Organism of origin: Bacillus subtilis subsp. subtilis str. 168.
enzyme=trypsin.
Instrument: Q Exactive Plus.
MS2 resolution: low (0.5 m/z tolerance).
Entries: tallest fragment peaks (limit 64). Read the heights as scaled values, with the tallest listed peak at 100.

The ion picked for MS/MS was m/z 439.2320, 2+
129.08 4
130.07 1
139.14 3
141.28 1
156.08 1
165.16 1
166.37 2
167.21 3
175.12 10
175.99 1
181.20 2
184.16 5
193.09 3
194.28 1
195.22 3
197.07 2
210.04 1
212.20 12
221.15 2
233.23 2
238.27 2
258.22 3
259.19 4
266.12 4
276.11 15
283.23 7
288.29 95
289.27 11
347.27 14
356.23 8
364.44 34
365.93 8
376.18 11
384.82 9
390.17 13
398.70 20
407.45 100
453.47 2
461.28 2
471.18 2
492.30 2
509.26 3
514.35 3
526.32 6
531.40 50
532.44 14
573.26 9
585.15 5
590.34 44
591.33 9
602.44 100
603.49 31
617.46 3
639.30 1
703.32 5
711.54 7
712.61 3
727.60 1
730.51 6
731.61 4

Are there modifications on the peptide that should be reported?
Yes, the following: oxidation on M1.

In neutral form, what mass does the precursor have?
876.449 Da [(m/z − 1.00728) × 2].

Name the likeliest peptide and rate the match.
- M(+15.99)KANEIR - confident, 99%

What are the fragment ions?
602.44 -> y5, 288.29 -> y2, 531.40 -> y4, 590.34 -> b5, 603.49 -> y5 isotope, 276.11 -> b2, 532.44 -> y4 isotope, 347.27 -> b3, 175.12 -> y1, 591.33 -> b5 isotope, 573.26 -> b5-NH3, 365.93 -> y6++, 730.51 -> y6, 703.32 -> b6, 259.19 -> b2-NH3, 258.22 -> b2-H2O, 514.35 -> y4-NH3, 461.28 -> b4